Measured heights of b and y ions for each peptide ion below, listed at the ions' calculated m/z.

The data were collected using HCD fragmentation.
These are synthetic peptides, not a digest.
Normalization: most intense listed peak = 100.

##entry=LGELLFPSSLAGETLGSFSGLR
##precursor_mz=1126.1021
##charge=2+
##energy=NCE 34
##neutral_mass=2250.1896
171.11	5 b2
175.12	4 y1
288.20	1 y2
300.16	36 b3
345.22	1 y3
413.24	21 b4
432.26	2 y4
526.32	4 b5
562.29	1 y11 2+
579.32	2 y5
666.36	2 y6
673.39	2 b6
723.38	7 y7
789.91	2 y16 2+
836.46	5 y8
863.44	1 y17 2+
937.51	9 y9
1066.55	3 y10
1123.57	19 y11
1194.61	18 y12
1307.70	7 y13
1394.73	5 y14
1481.76	8 y15
1578.81	100 y16
1725.88	21 y17
1838.96	3 y18
//

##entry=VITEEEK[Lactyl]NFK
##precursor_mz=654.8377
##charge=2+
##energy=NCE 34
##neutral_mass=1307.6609
147.11	6 y1
213.16	29 b2
294.18	7 y2
314.21	4 b3
408.22	21 y3
443.25	1 b4
508.25	1 b8 2+
548.76	1 y8 2+
572.29	1 b5
608.34	19 y4
701.34	1 b6
737.38	17 y5
866.43	37 y6
995.47	23 y7
1096.52	100 y8
1209.60	6 y9
//

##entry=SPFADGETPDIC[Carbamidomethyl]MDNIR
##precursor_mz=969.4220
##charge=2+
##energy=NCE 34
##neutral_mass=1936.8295
175.12	28 y1
185.09	35 b2
288.20	4 y2
332.16	41 b3
402.25	65 y3
403.20	21 b4
517.27	7 y4
518.22	14 b5
575.25	5 b6
648.31	8 y5
704.29	8 b7
805.34	6 b8
808.34	32 y6
921.43	60 y7
1036.46	10 y8
1133.51	100 y9
1234.56	39 y10
1363.60	10 y11
1420.62	41 y12
1535.65	22 y13
1606.68	23 y14
1753.75	6 y15
//

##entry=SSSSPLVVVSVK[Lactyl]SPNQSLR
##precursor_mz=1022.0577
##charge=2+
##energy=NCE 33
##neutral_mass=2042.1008
175.07	5 b2
175.12	14 y1
288.20	3 y2
349.14	3 b4
375.24	6 y3
446.19	4 b5
559.27	8 b6
658.34	10 b7
714.39	30 y6
757.41	7 b8
801.42	49 y7
856.48	3 b9
1001.54	49 y8
1100.61	25 y9
1187.64	100 y10
1286.71	86 y11
1385.77	89 y12
1484.84	24 y13
1597.93	4 y14
1694.98	7 y15
//

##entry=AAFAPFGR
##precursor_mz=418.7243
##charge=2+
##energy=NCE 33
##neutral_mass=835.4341
143.08	16 b2
175.12	29 y1
232.14	7 y2
238.63	37 y4 2+
274.15	1 y5 2+
290.15	19 b3
379.21	15 y3
476.26	100 y4
547.30	38 y5
694.37	35 y6
765.40	4 y7
//

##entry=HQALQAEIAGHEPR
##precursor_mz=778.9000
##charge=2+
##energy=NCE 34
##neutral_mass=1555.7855
175.12	6 y1
266.12	10 b2
272.17	7 y2
337.16	3 b3
401.21	1 y3
450.25	2 b4
578.30	1 b5
595.29	2 y5
666.33	4 y6
710.37	1 y13 2+
778.38	1 b7
779.42	100 y7
908.46	3 y8
979.50	5 y9
1107.55	6 y10
1220.64	5 y11
1291.68	12 y12
1419.73	4 y13
//

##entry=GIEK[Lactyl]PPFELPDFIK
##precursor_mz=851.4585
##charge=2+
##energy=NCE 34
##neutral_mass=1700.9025
147.11	5 y1
171.11	16 b2
260.20	3 y2
300.16	9 b3
407.27	5 y3
500.27	6 b4
522.29	1 y4
542.29	1 b9 2+
553.30	8 y9 2+
597.32	2 b5
601.83	34 y10 2+
619.34	32 y5
732.43	9 y6
861.47	6 y7
1008.54	6 y8
1083.57	1 b9
1105.59	25 y9
1202.65	100 y10
1402.76	2 y11
1531.80	1 y12
//